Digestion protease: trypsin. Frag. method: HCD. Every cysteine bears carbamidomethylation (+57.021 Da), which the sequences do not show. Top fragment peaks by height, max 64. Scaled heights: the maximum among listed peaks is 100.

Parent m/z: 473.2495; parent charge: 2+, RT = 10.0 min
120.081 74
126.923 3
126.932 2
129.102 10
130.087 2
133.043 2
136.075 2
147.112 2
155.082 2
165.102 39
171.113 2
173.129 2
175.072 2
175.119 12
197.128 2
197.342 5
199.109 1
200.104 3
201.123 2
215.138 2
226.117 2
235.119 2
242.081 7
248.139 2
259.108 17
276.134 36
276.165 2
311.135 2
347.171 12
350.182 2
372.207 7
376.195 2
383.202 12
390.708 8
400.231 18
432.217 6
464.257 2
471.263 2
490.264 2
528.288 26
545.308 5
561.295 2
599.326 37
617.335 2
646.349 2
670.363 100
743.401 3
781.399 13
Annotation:
immonium F 120.081
int PG 155.082
y1 175.119
int QA 200.104
int GAP 226.117
a2 248.139
b2-NH3 259.108
b2 276.134
b3 347.171
y4-NH3 383.202
y4 400.231
y5 471.263
y6 528.288
y7 599.326
y8 670.363
y9-NH3 781.399
Candidate: FQAAGAPGAR - very high
Elemental formula: C41H64N14O12 | Calculated monoisotopic mass: 944.4828 Da | Error: +1.7 ppm | Explained intensity: 73% | Neutral mass: 944.484 Da | Order taken from the database: F1-Q2, P7-A9